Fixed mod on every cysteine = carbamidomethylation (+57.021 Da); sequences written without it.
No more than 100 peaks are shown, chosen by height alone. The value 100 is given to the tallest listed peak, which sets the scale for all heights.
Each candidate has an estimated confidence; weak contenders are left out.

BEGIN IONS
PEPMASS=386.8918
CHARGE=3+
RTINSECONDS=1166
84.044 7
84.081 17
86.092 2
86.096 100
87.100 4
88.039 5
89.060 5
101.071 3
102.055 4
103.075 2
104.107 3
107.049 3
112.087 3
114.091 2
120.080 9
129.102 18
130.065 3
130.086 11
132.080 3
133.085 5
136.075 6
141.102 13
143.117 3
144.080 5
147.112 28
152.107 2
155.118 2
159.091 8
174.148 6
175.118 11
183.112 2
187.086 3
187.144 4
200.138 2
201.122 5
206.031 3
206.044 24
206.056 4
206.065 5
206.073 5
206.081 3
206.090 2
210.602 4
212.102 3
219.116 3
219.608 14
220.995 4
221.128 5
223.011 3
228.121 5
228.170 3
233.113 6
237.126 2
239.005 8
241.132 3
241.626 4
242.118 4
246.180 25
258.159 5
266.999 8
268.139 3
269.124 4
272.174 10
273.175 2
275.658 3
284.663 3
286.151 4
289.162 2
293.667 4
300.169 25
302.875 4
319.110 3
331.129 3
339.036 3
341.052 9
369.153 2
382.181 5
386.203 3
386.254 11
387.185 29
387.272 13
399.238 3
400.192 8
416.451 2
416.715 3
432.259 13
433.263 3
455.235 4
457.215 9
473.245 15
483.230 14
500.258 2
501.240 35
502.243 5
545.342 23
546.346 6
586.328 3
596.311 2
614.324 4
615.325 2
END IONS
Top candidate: ERNTILWVK
Estimated probability: 99%
Other candidates: -
PTMs: none | Chemical formula: C53H87N15O14 | Monoisotopic mass: 1157.6557 Da | Cleavages seen: 7 of 8 | Measured neutral mass: 1157.654 Da
Fragment matches: Imm-E-H2O = 84.04, Imm-K-NH3 = 84.08, Imm-L/I = 86.10, Imm-L/I M+1 = 87.10, a1+ = 102.06, Imm-R-NH3 = 112.09, y1-H2O+ = 129.10, y1-NH3+ = 130.09, y1+ = 147.11, Imm-W = 159.09, y2-H2O+ = 228.17, b4-H2O++ = 242.12, y2+ = 246.18, b2-H2O+ = 268.14, b2-NH3+ = 269.12, int LW-CO = 272.17, int LW-CO M+1 = 273.18, b2+ = 286.15, int LW = 300.17, b3-H2O+ = 382.18, int LWV = 399.24, b3+ = 400.19, y3+ = 432.26, y3+ M+1 = 433.26, a4+ = 473.25, b4-H2O+ = 483.23, b4+ = 501.24, b4+ M+1 = 502.24, y4+ = 545.34, y4+ M+1 = 546.35, a5+ = 586.33, b5-H2O+ = 596.31, b5+ = 614.32, b5+ M+1 = 615.33

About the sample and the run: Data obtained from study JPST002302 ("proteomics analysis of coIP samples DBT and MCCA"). Species: Mus musculus. Conditions of this sample: genotype: wild type; treatment: anti-DBT antibody pull-down. The proteins underwent trypsin digestion. How were the spectra acquired? On Q Exactive, using HCD.